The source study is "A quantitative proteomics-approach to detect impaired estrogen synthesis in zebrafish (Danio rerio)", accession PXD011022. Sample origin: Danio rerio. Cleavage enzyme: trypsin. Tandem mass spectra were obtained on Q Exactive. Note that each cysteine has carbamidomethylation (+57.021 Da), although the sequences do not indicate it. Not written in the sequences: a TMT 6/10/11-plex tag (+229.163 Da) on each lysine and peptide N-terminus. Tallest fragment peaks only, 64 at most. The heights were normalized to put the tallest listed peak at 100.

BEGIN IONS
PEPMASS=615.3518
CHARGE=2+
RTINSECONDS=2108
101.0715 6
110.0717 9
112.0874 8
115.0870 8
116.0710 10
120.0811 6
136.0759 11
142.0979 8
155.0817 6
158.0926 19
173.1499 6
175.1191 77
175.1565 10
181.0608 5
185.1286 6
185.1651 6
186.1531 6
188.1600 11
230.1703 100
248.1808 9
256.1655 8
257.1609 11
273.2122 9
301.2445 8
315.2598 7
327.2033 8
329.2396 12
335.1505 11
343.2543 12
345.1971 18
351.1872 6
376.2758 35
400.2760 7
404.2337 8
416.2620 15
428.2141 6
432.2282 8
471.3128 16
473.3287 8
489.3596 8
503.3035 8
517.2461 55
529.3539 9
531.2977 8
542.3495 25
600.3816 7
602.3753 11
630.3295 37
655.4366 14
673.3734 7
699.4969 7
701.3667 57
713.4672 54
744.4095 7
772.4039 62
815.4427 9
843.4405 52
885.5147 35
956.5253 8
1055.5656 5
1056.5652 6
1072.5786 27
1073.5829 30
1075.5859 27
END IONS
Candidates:
  DGDLAAALVR (confident)
Chemical formula: C50[13C]4H93N14[15N]O17; Calculated monoisotopic mass: 1228.6978 Da; Share of listed intensity explained: 58%; Backbone bonds with an ion: 8 of 9; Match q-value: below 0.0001; Source protein: Lamin-B2 (lmnb2, B3DFN3); Organism: Danio rerio; Stretches of unproven order: G2-D3
Fragment annotation:
- R-NH3 immonium, 112.09
- y1-NH3+, 158.09
- y1+, 175.12
- int. LA, 185.13
- tag ion, 230.17
- int. LAA, 256.17
- y2-NH3+, 257.16
- int. LAAA, 327.20
- b1+, 345.20
- b3+, 517.25
- y6+, 600.38
- b4+, 630.33
- a5+, 673.37
- b5+, 701.37
- y7+, 713.47
- a6+, 744.41
- b6+, 772.40
- a7+, 815.44
- b7+, 843.44
- y9+, 885.51
- b8+, 956.53